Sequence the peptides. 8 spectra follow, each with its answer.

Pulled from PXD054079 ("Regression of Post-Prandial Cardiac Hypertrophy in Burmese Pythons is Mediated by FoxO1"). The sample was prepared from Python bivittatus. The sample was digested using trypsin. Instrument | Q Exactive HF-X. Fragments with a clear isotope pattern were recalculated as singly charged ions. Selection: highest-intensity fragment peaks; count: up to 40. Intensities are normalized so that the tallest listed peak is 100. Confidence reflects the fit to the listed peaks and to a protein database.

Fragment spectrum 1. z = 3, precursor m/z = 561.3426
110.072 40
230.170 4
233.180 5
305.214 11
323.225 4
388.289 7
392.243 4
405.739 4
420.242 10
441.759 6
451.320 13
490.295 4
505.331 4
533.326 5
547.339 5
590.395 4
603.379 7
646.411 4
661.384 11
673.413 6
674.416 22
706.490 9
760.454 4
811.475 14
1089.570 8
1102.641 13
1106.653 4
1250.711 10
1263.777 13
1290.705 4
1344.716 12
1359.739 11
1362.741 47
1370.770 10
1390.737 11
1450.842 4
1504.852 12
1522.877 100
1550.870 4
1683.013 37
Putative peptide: [+304.2071]-DLQVSEVRK[+304.2071]
Conf.: 0.90
Could also be: none
Mods: a TMTpro tag on the N-terminus and a TMTpro tag on K9
Calculated mass: 1681.0020 Da
Precursor neutral mass: 1681.006 Da
Order not shown by the fragments: S5-E6, V7-R8
Peaks accounted for:
110.072 40 none
230.170 4 none
233.180 5 none
305.214 11 cleaved tag
323.225 4 none
388.289 7 none
392.243 4 a1+
405.739 4 none
420.242 10 b1+
441.759 6 none
451.320 13 y1+
490.295 4 none
505.331 4 a2+
533.326 5 b2+
547.339 5 none
590.395 4 y2-NH3+
603.379 7 none
646.411 4 none
661.384 11 b3+
673.413 6 none
674.416 22 none
706.490 9 y3+
760.454 4 b4+
811.475 14 none
1089.570 8 none
1102.641 13 none
1106.653 4 none
1250.711 10 none
1263.777 13 none
1290.705 4 none
1344.716 12 none
1359.739 11 none
1362.741 47 none
1370.770 10 none
1390.737 11 none
1450.842 4 none
1504.852 12 none
1522.877 100 none
1550.870 4 none
1683.013 37 none

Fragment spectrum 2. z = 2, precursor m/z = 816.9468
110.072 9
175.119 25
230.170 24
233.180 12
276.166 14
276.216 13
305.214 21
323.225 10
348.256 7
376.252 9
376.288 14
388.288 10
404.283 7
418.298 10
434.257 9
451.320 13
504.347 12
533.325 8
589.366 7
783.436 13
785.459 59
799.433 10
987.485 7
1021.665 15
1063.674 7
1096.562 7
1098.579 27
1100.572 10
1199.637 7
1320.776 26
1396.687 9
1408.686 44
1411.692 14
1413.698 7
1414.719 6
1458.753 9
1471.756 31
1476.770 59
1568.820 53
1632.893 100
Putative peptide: [+304.2071]-EVIGAELEQQGR
Conf.: 0.90
Could also be: none
Mods: a TMTpro tag on the N-terminus
Calculated mass: 1631.8803 Da
Precursor neutral mass: 1631.879 Da
Order not shown by the fragments: G4-G11
Peaks accounted for:
110.072 9 none
175.119 25 y1+
230.170 24 none
233.180 12 none
276.166 14 none
276.216 13 none
305.214 21 cleaved tag
323.225 10 none
348.256 7 none
376.252 9 none
376.288 14 none
388.288 10 none
404.283 7 none
418.298 10 none
434.257 9 b1+
451.320 13 none
504.347 12 none
533.325 8 b2+
589.366 7 none
783.436 13 none
785.459 59 none
799.433 10 none
987.485 7 y9+
1021.665 15 none
1063.674 7 none
1096.562 7 none
1098.579 27 none
1100.572 10 y10+
1199.637 7 y11+
1320.776 26 none
1396.687 9 none
1408.686 44 none
1411.692 14 none
1413.698 7 none
1414.719 6 none
1458.753 9 none
1471.756 31 none
1476.770 59 none
1568.820 53 none
1632.893 100 p+

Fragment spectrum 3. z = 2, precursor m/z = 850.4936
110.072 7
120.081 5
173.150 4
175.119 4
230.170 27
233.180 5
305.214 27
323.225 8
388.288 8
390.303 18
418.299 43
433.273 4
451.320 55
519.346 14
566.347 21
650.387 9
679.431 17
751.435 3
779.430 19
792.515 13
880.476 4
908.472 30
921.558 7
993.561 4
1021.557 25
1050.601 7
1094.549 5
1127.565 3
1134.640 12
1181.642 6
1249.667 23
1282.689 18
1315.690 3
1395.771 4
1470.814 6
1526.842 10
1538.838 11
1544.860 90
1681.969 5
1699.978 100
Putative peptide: [+304.2071]-ITMEELLDK[+304.2071]
Conf.: 0.99
Could also be: none
Mods: a TMTpro tag on the N-terminus and a TMTpro tag on K9
Calculated mass: 1698.9723 Da
Precursor neutral mass: 1698.973 Da
Order not shown by the fragments: none
Peaks accounted for:
110.072 7 none
120.081 5 none
173.150 4 none
175.119 4 none
230.170 27 none
233.180 5 none
305.214 27 cleaved tag
323.225 8 none
388.288 8 none
390.303 18 a1+
418.299 43 b1+
433.273 4 none
451.320 55 y1+
519.346 14 b2+
566.347 21 y2+
650.387 9 b3+
679.431 17 y3+
751.435 3 a4+
779.430 19 b4+
792.515 13 y4+
880.476 4 a5+
908.472 30 b5+
921.558 7 y5+
993.561 4 a6+
1021.557 25 b6+
1050.601 7 y6+
1094.549 5 none
1127.565 3 none
1134.640 12 b7+
1181.642 6 y7+
1249.667 23 b8+
1282.689 18 y8+
1315.690 3 none
1395.771 4 none
1470.814 6 none
1526.842 10 none
1538.838 11 none
1544.860 90 none
1681.969 5 none
1699.978 100 p+

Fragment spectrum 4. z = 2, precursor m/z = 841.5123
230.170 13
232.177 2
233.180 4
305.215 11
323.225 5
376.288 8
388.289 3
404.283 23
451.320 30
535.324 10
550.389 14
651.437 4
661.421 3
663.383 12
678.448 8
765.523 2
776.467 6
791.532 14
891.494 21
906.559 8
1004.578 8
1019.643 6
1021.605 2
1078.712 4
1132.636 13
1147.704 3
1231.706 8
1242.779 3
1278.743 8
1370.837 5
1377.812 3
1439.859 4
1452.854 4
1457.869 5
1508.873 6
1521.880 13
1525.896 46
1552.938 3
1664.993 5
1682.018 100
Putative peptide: [+304.2071]-VMQLDLQVK[+304.2071]
Conf.: 0.99
Could also be: none
Mods: a TMTpro tag on the N-terminus and a TMTpro tag on K9
Calculated mass: 1681.0094 Da
Precursor neutral mass: 1681.010 Da
Order not shown by the fragments: none
Peaks accounted for:
230.170 13 none
232.177 2 none
233.180 4 none
305.215 11 cleaved tag
323.225 5 none
376.288 8 a1+
388.289 3 none
404.283 23 b1+
451.320 30 y1+
535.324 10 b2+
550.389 14 y2+
651.437 4 none
661.421 3 y3-NH3+
663.383 12 b3+
678.448 8 y3+
765.523 2 none
776.467 6 b4+
791.532 14 y4+
891.494 21 b5+
906.559 8 y5+
1004.578 8 b6+
1019.643 6 y6+
1021.605 2 none
1078.712 4 none
1132.636 13 b7+
1147.704 3 y7+
1231.706 8 b8+
1242.779 3 none
1278.743 8 y8+
1370.837 5 none
1377.812 3 none
1439.859 4 none
1452.854 4 none
1457.869 5 none
1508.873 6 none
1521.880 13 none
1525.896 46 none
1552.938 3 none
1664.993 5 none
1682.018 100 p+

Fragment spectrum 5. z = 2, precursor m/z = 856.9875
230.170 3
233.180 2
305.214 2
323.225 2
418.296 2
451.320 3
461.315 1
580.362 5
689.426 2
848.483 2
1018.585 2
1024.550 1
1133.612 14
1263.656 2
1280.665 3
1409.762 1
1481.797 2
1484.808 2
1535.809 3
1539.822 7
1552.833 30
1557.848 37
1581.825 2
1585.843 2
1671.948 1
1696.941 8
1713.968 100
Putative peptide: [+304.2071]-RVELSEDEK[+304.2071]
Conf.: 0.90
Could also be: none
Mods: a TMTpro tag on the N-terminus and a TMTpro tag on K9
Calculated mass: 1711.9602 Da
Precursor neutral mass: 1711.960 Da
Order not shown by the fragments: V2-E3, L4-E6
Peaks accounted for:
230.170 3 none
233.180 2 none
305.214 2 cleaved tag
323.225 2 none
418.296 2 none
451.320 3 y1+
461.315 1 b1+
580.362 5 y2+
689.426 2 b3+
848.483 2 none
1018.585 2 b6+
1024.550 1 y6+
1133.612 14 b7+
1263.656 2 none
1280.665 3 none
1409.762 1 none
1481.797 2 none
1484.808 2 none
1535.809 3 none
1539.822 7 none
1552.833 30 none
1557.848 37 none
1581.825 2 none
1585.843 2 none
1671.948 1 none
1696.941 8 none
1713.968 100 none

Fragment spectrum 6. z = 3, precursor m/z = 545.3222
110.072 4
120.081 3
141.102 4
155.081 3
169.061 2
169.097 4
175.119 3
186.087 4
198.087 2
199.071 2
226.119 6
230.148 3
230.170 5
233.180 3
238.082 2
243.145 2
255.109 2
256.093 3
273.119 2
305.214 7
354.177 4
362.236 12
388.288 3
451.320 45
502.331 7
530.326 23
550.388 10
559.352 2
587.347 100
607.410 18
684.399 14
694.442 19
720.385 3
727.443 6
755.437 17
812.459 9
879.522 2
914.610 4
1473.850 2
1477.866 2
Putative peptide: [+304.2071]-GPAGPAGQSGVK[+304.2071]
Conf.: 0.99
Could also be: none
Mods: a TMTpro tag on the N-terminus and a TMTpro tag on K12
Calculated mass: 1632.9444 Da
Precursor neutral mass: 1632.945 Da
Order not shown by the fragments: P2-A3
Peaks accounted for:
110.072 4 none
120.081 3 none
141.102 4 int(PA-CO)
155.081 3 int(GP)
169.061 2 none
169.097 4 int(PA)
175.119 3 none
186.087 4 int(GQ)
198.087 2 none
199.071 2 none
226.119 6 int(PAG)
230.148 3 none
230.170 5 none
233.180 3 none
238.082 2 none
243.145 2 none
255.109 2 int(GQS-H2O)
256.093 3 none
273.119 2 int(GQS)
305.214 7 cleaved tag
354.177 4 int(PAGQ)
362.236 12 b1+
388.288 3 none
451.320 45 y1+
502.331 7 a3+
530.326 23 b3+
550.388 10 y2+
559.352 2 a4+
587.347 100 b4+
607.410 18 y3+
684.399 14 b5+
694.442 19 y4+
720.385 3 none
727.443 6 a6+
755.437 17 b6+
812.459 9 b7+
879.522 2 y6+
914.610 4 none
1473.850 2 none
1477.866 2 none

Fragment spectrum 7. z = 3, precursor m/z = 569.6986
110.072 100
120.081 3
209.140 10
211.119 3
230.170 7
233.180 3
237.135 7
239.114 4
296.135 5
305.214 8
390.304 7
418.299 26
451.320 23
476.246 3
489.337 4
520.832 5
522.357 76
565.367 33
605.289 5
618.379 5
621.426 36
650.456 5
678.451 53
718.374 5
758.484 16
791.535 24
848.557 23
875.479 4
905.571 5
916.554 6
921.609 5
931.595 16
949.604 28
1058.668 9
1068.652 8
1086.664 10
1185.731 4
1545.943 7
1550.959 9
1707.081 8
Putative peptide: [+304.2071]-IFLIGTHVAK[+304.2071]
Conf.: 0.99
Could also be: none
Mods: a TMTpro tag on the N-terminus and a TMTpro tag on K10
Calculated mass: 1706.0740 Da
Precursor neutral mass: 1706.074 Da
Order not shown by the fragments: none
Peaks accounted for:
110.072 100 imm H
120.081 3 imm F
209.140 10 int(HV-CO)
211.119 3 int(TH-CO)
230.170 7 none
233.180 3 none
237.135 7 int(HV)
239.114 4 int(TH)
296.135 5 int(GTH)
305.214 8 cleaved tag
390.304 7 a1+
418.299 26 b1+
451.320 23 y1+
476.246 3 none
489.337 4 none
520.832 5 none
522.357 76 y2+
565.367 33 b2+
605.289 5 none
618.379 5 none
621.426 36 y3+
650.456 5 a3+
678.451 53 b3+
718.374 5 none
758.484 16 y4+
791.535 24 b4+
848.557 23 b5+
875.479 4 none
905.571 5 none
916.554 6 y6+
921.609 5 a6+
931.595 16 b6-H2O+
949.604 28 b6+
1058.668 9 a7+
1068.652 8 b7-H2O+
1086.664 10 b7+
1185.731 4 b8+
1545.943 7 none
1550.959 9 none
1707.081 8 p+

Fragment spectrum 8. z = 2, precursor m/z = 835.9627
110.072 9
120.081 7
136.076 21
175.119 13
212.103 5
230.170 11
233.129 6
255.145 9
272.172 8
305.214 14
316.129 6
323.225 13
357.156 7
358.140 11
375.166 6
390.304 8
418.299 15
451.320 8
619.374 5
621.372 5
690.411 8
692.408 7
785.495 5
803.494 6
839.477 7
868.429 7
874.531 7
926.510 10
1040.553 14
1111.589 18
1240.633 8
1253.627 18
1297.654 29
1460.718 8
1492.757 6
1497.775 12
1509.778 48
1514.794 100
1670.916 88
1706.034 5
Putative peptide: [+304.2071]-LSNAIAFTYNPR
Conf.: 0.99
Could also be: none
Mods: a TMTpro tag on the N-terminus
Calculated mass: 1669.9112 Da
Precursor neutral mass: 1669.911 Da
Order not shown by the fragments: S2-N3, F7-N10
Peaks accounted for:
110.072 9 none
120.081 7 imm F
136.076 21 imm Y
175.119 13 y1+
212.103 5 none
230.170 11 none
233.129 6 none
255.145 9 y2-NH3+
272.172 8 y2+
305.214 14 cleaved tag
316.129 6 none
323.225 13 none
357.156 7 none
358.140 11 none
375.166 6 int(YNP)
390.304 8 a1+
418.299 15 b1+
451.320 8 none
619.374 5 b3+
621.372 5 none
690.411 8 b4+
692.408 7 none
785.495 5 none
803.494 6 b5+
839.477 7 none
868.429 7 y7+
874.531 7 b6+
926.510 10 none
1040.553 14 none
1111.589 18 none
1240.633 8 none
1253.627 18 y11+
1297.654 29 none
1460.718 8 none
1492.757 6 none
1497.775 12 none
1509.778 48 none
1514.794 100 none
1670.916 88 p+
1706.034 5 none